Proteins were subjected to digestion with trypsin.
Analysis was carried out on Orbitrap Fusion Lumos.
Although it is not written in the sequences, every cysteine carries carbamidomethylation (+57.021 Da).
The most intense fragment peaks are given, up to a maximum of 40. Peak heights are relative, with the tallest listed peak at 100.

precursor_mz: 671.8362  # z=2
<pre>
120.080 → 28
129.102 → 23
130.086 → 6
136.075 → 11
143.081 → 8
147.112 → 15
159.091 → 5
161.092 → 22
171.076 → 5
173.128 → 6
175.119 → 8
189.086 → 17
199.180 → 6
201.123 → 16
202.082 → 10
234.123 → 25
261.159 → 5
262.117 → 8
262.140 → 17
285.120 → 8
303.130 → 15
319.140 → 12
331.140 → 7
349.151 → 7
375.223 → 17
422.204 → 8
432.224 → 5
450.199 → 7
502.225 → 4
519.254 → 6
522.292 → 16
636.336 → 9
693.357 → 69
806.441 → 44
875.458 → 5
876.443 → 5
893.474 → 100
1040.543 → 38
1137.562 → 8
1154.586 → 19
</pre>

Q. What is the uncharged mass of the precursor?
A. 1341.658 Da, obtained as 2 × (m/z − 1.00728).

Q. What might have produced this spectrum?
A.
- TSNFSLGNFLDK [confident, 99%]

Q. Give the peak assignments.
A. immonium F 120.080 | y1-H2O 129.102 | y1-NH3 130.086 | y1 147.112 | a2 161.092 | b2-H2O 171.076 | internal-SL-CO 173.128 | b2 189.086 | internal-SL 201.123 | internal-SN 202.082 | internal-NF-CO 234.123 | internal-FL 261.159 | internal-NF 262.117 | y2 262.140 | b3-H2O 285.120 | b3 303.130 | internal-GNF 319.140 | internal-SNF-H2O 331.140 | internal-SNF 349.151 | y3 375.223 | a4 422.204 | internal-LGNF 432.224 | b4 450.199 | y4 522.292 | y5 636.336 | y6 693.357 | y7 806.441 | y8-H2O 875.458 | y8-NH3 876.443 | y8 893.474 | y9 1040.543 | y10-NH3 1137.562 | y10 1154.586

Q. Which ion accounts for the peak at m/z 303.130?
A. Assignment for m/z 303.130: b3, i.e. the first 3 residues (TSN), charge 1+.

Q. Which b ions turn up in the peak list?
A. b2, b3 and b4.

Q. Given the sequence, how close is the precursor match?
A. Computed m/z 671.8355, giving +1.0 ppm error.

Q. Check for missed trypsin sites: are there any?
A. Missed sites: 0.